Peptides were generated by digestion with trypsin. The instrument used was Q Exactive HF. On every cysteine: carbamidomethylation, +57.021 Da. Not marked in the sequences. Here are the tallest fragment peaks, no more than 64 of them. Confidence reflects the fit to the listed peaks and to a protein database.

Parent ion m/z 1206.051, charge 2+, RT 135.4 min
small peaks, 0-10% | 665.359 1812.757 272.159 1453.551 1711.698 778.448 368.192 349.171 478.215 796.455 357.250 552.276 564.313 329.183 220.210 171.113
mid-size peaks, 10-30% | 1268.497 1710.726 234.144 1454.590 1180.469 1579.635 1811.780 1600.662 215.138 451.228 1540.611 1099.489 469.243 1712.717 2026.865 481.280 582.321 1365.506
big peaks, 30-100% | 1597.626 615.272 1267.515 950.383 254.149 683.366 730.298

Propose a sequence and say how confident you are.
ITGLGGTTIGSWSTEGYDHEDSK - 0.99

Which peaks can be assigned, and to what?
{"internal GL": 171.113, "b2": 215.138, "y2": 234.144, "b3-H2O": 254.149, "b3": 272.159, "internal TGLG": 329.183, "y3": 349.171, "y4": 478.215, "b6-H2O": 481.280, "b7-H2O": 582.321, "y5": 615.272, "b8-H2O": 683.366, "y6": 730.298, "b9-H2O": 796.455, "y8": 950.383, "y10": 1180.469, "y11": 1267.515, "y13": 1540.611, "y14-H2O": 1579.635, "y14": 1597.626, "y15": 1710.726, "y16": 1811.780, "y19": 2026.865}

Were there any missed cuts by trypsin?
Zero missed sites.

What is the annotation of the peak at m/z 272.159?
That peak, m/z 272.159, is b3: the first 3 residues (ITG), charge 1+.

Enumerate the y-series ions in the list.
y2, y3, y4, y5, y6, y8, y10, y11, y13, y14, y15, y16 and y19.

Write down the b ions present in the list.
b2 and b3.